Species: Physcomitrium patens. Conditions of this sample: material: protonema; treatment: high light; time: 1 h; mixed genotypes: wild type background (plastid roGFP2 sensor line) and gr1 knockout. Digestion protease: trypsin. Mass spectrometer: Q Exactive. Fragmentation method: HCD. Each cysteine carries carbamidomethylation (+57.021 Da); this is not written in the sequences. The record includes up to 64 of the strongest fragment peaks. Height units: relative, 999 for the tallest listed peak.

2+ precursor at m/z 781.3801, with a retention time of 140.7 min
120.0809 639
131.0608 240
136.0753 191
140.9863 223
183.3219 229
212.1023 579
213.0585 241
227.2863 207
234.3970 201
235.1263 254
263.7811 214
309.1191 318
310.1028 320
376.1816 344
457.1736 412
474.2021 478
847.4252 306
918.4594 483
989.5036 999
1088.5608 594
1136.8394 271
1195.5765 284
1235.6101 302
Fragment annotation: 376.1816 (y4), 847.4252 (y9), 918.4594 (y10 +A), 989.5036 (y11 +A), 1088.5608 (y12 +V), 1235.6101 (y13 +F), 212.1023 (b2 +NP), 474.2021 (b4 +DF), 309.1191 (b3-18), 310.1028 (b3-17), 457.1736 (b4-17), 120.0809 (imm(F))
Top candidate: NPDFVAAATEAVGGDK, probability 0.90
Modifications: none | Formula: C67H104N18O25 | Precursor error: +2.3 ppm | Backbone bonds with an ion: 7 of 15 | Organism: Physcomitrium patens | Observed mass: 1560.746 Da | Residues the ladder does not order: N1-P2, A8-V12, G13-K16